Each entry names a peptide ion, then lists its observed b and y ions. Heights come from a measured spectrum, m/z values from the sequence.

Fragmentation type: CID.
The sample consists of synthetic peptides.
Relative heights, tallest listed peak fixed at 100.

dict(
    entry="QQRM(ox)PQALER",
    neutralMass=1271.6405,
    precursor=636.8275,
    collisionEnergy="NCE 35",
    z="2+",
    msms=[(304.162, 9, "y2"), (393.190, 7, "b6++"), (413.226, 42, "b3"), (417.246, 9, "y3"), (430.718, 12, "y7++"), (488.283, 33, "y4"), (549.772, 21, "b9++"), (560.261, 49, "b4"), (572.798, 29, "y9++"), (616.341, 41, "y5"), (713.394, 100, "y6"), (785.372, 17, "b6"), (856.409, 13, "b7"), (860.429, 43, "y7"), (969.493, 21, "b8"), (1016.531, 12, "y8"), (1098.536, 82, "b9"), (1144.589, 6, "y9")]
)

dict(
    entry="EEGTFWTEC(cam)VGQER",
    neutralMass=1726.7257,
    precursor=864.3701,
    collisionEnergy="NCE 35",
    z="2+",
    msms=[(259.092, 1, "b2"), (304.162, 5, "y2"), (316.114, 1, "b3"), (417.162, 4, "b4"), (432.220, 8, "y3"), (439.195, 1, "y7++"), (489.242, 57, "y4"), (564.230, 5, "b5"), (582.759, 4, "y9++"), (588.310, 21, "y5"), (656.293, 6, "y10++"), (706.817, 2, "y11++"), (735.328, 13, "y12++"), (748.341, 47, "y6"), (750.309, 13, "b6"), (799.849, 4, "y13++"), (851.357, 6, "b7"), (877.383, 40, "y7"), (978.431, 100, "y8"), (980.400, 8, "b8"), (1140.430, 4, "b9"), (1164.510, 100, "y9"), (1239.499, 14, "b10"), (1296.520, 3, "b11"), (1311.579, 27, "y10"), (1412.626, 2, "y11"), (1424.579, 6, "b12"), (1469.648, 4, "y12")]
)

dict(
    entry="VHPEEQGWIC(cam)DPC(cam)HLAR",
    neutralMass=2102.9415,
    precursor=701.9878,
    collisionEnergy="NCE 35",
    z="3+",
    msms=[(232.119, 1, "b4++"), (237.135, 9, "b2"), (246.156, 1, "y2"), (248.653, 1, "y4++"), (328.668, 1, "y5++"), (334.187, 1, "b3"), (359.240, 1, "y3"), (360.669, 1, "b6++"), (377.195, 2, "y6++"), (389.180, 1, "b7++"), (434.708, 1, "y7++"), (463.230, 1, "b4"), (482.220, 1, "b8++"), (496.299, 1, "y4"), (514.724, 1, "y8++"), (538.762, 1, "b9++"), (571.266, 1, "y9++"), (592.273, 1, "b5"), (656.330, 1, "y5"), (664.305, 1, "y10++"), (676.290, 1, "b11++"), (720.331, 1, "b6"), (753.382, 5, "y6"), (777.353, 1, "b7"), (804.832, 1, "b13++"), (821.367, 1, "y13++"), (868.409, 1, "y7"), (873.362, 1, "b14++"), (885.888, 1, "y14++"), (929.904, 1, "b15++"), (934.414, 100, "y15++"), (963.432, 1, "b8"), (965.422, 1, "b16++"), (1028.440, 2, "y8"), (1076.516, 1, "b9"), (1141.524, 1, "y9"), (1236.547, 1, "b10"), (1327.603, 1, "y10"), (1351.574, 1, "b11"), (1384.625, 1, "y11"), (1512.683, 1, "y12"), (1608.657, 1, "b13"), (1641.726, 1, "y13"), (1770.769, 1, "y14")]
)

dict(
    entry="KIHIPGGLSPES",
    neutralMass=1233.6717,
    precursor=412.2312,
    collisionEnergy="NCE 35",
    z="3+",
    msms=[(121.597, 1, "b2++"), (190.126, 1, "b3++"), (235.092, 1, "y2"), (242.186, 8, "b2"), (246.668, 10, "b4++"), (295.195, 10, "b5++"), (323.705, 8, "b6++"), (332.145, 7, "y3"), (352.216, 7, "b7++"), (379.245, 26, "b3"), (419.177, 1, "y4"), (452.274, 95, "b9++"), (492.329, 100, "b4"), (497.254, 1, "y10++"), (500.801, 50, "b10++"), (532.261, 1, "y5"), (589.283, 46, "y6"), (589.382, 46, "b5"), (646.304, 1, "y7"), (646.404, 1, "b6"), (703.425, 1, "b7"), (743.357, 1, "y8"), (816.509, 1, "b8"), (856.441, 1, "y9"), (903.541, 2, "b9"), (1000.594, 1, "b10")]
)